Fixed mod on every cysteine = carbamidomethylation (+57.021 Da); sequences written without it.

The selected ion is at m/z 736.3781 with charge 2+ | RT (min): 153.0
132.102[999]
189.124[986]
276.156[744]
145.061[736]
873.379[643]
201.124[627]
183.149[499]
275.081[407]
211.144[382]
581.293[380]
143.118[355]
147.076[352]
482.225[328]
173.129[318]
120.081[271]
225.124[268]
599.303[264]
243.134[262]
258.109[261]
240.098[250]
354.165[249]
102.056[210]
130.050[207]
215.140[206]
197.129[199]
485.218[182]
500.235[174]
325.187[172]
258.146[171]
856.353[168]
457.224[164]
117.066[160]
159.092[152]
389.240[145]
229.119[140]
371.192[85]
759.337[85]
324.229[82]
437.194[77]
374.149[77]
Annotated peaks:
132.102: y(1)
189.124: y(2)
276.156: y(3)
389.240: y(4)
243.134: b(2)
500.235: b(4)
599.303: b(5)
759.337: b(6)
873.379: b(7)
258.146: y(3)-H2O
225.124: b(2)-H2O
354.165: b(3)-H2O
482.225: b(4)-H2O
581.293: b(5)-H2O
856.353: b(7)-NH3
102.056: a(1)
215.140: a(2)
117.066: int SG-CO
145.061: int SG
173.129: int IS-CO
183.149: int PI-CO
201.124: int IS
211.144: int PI
240.098: int EQ-H2O
258.109: int EQ
275.081: int CN
324.229: int PII
325.187: int NPI
371.192: int LEQ
374.149: int VCN
485.218: int CNPI
Best hit: ELEQVCNPIISGL
Match confidence: 99%
Other contenders: none in contention
Modifications: only the fixed ones
Chemical formula: C63H106N16O22S
Theoretical neutral mass: 1470.7388 Da
Error: +1.9 ppm
Matched intensity: 85%
Backbone bonds with an ion: 9 of 12
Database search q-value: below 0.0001
Protein match: Heat shock 70 kDa protein 1A (HSPA1A, P0DMV8)
Taxon: Homo sapiens
Precursor neutral mass: 1470.742 Da
Residues whose order the peaks leave open: E1-L2, E3-Q4, P8-I9

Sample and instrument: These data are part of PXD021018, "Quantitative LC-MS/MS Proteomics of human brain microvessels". organism=Homo sapiens. Sample conditions: material: brain microvessels; extract: tryptic peptides (FASP). Peptides were produced with trypsin as the protease. The measurements used Q Exactive HF as the mass spectrometer and HCD for fragmentation.